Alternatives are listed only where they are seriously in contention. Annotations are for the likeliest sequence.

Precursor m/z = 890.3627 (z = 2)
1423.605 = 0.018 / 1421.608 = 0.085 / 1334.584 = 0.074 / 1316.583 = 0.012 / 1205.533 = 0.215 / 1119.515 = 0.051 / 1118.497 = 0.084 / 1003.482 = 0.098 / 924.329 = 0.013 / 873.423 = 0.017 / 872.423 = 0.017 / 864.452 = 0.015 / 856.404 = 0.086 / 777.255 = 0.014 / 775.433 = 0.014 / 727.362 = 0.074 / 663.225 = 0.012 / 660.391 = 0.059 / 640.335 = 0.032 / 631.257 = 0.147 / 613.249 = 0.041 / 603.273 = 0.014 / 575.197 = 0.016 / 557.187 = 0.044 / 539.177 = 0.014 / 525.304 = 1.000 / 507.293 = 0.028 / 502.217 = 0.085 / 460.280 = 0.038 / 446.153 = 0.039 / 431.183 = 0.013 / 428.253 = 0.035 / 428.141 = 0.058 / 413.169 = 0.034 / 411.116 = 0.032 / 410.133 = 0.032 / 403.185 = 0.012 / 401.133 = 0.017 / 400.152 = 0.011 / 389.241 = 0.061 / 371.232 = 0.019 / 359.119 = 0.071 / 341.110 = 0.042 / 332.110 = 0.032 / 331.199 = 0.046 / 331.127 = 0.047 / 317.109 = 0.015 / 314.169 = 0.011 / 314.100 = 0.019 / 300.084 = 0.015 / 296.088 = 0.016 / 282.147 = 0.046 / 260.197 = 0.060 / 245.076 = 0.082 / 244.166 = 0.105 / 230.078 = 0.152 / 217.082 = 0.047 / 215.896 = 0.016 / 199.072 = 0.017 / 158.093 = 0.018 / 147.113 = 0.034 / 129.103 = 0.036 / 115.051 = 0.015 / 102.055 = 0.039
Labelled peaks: {"y1 +K": 147.113, "y2 +P": 244.166, "y3 +S": 331.199, "y4 +P": 428.253, "y5 +P": 525.304, "y6 +D": 640.335, "y7 +S": 727.362, "y8 +E": 856.404, "y9 +F": 1003.482, "y10 +D": 1118.497, "y11 +S": 1205.533, "y11++": 603.273, "y12 +E": 1334.584, "y13 +S": 1421.608, "b2 +GG": 115.051, "b3 +D": 230.078, "b4 +E": 359.119, "b5 +S": 446.153, "b6 +E": 575.197, "b8 +SD": 777.255, "b9 +F": 924.329, "y1-H2O": 129.103, "y3-NH3": 314.169, "y5-H2O": 507.293, "y12-H2O": 1316.583, "b4-H2O": 341.110, "b5-H2O": 428.141, "b6-H2O": 557.187, "a4": 331.127, "internal ES-H2O": 199.072, "internal ES": 217.082, "internal DE": 245.076, "internal PPS": 282.147, "internal DES-H2O": 314.100, "internal DES": 332.110, "imm(E)": 102.055}
Ranking:
* GGDESESDFESDPPSPK (very high)
Modifications: none | Error: -0.6 ppm | Matched intensity: 76% | Bonds covered: 15 of 16 | Protein: non-specific serine/threonine protein kinase (BMP2K, E1C764) | Taxon: Gallus gallus | Observed mass: 1778.711 Da | Residues the ladder does not order: none

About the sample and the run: Recorded for this sample: organism: Gallus gallus; fraction: high-pH fraction 7. Protein digestion was performed with trypsin. Mass spectrometer Q Exactive, fragmentation HCD.